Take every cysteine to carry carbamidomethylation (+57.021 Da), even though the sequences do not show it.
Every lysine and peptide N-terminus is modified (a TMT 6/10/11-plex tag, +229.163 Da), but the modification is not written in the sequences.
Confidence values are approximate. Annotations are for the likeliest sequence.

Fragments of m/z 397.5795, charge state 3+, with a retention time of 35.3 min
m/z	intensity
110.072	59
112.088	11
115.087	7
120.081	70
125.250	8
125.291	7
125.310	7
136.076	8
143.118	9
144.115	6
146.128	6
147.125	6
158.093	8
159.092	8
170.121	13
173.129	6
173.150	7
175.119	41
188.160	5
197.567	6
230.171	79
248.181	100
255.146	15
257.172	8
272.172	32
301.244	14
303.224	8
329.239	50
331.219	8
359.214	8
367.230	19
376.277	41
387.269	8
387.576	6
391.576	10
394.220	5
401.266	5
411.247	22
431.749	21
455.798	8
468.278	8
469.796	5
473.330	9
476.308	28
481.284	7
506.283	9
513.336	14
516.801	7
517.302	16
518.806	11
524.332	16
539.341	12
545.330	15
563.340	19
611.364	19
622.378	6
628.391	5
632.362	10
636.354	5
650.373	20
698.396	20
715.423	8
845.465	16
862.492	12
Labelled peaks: 175.119 y1, 272.172 y2, 628.391 y5, 715.423 y6, 862.492 y7, 431.749 y7^2+, 329.239 b1, 476.308 b2, 563.340 b3, 650.373 b4, 158.093 y1-NH3, 255.146 y2-NH3, 411.247 y3-NH3, 524.332 y4-NH3, 611.364 y5-NH3, 698.396 y6-NH3, 845.465 y7-NH3, 545.330 b3-H2O, 632.362 b4-H2O, 301.244 a1, 622.378 a4, 391.576 precursor-H2O^3+, 112.088 immonium R-NH3, 120.081 immonium F, 230.171 whole tag
Best candidate: VFSSIRPR, probability 99%
Elemental formula: C51[13C]4H92N15[15N]O13; Theoretical neutral mass: 1189.7134 Da; Precursor error: +2.7 ppm; Intensity explained: 53%; Source protein: NAD kinase 2, mitochondrial (nadk2, A0A8C4Z9X5); Residues: 395-402; Organism: Gadus morhua; Order taken from the database: I5-R6

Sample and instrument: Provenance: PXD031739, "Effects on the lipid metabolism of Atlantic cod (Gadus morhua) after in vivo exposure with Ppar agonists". The material is from Gadus morhua. The sample: material: liver. For digestion, trypsin was used. Instrument: Q Exactive, HCD.